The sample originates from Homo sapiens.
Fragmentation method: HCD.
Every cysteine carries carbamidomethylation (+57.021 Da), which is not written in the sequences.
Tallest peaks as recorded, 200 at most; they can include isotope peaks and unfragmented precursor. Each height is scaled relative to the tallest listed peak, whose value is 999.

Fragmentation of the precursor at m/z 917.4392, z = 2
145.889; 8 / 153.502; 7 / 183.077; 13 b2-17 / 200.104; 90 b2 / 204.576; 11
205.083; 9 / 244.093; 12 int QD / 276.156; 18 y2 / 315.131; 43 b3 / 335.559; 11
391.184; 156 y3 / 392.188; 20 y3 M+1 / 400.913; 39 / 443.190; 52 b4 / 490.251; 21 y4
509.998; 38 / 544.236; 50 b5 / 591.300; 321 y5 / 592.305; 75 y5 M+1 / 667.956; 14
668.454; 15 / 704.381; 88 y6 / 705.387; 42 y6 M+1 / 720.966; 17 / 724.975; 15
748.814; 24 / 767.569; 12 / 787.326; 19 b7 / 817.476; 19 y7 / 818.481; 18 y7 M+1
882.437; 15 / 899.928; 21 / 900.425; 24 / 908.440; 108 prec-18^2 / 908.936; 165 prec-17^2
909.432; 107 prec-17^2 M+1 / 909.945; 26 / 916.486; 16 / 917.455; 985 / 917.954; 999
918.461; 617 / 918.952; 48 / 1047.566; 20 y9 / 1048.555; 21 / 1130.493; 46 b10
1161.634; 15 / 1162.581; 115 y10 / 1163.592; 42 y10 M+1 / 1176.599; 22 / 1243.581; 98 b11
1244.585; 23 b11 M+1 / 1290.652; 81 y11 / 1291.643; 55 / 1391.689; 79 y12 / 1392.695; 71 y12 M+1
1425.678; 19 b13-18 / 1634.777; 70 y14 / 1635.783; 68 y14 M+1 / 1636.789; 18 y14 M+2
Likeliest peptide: AQDQTQDTQ[Deamidated]LITVDEK, secure
Formula: C75H124N20O33
Bonds covered: 12 of 15
From protein: NADH dehydrogenase [ubiquinone] iron-sulfur protein 4, mitochondrial (NDUFS4, O43181)
Location: 43-58
Neutral mass: 1832.864 Da
Residues the ladder does not order: A1-Q2, T8-Q9, E15-K16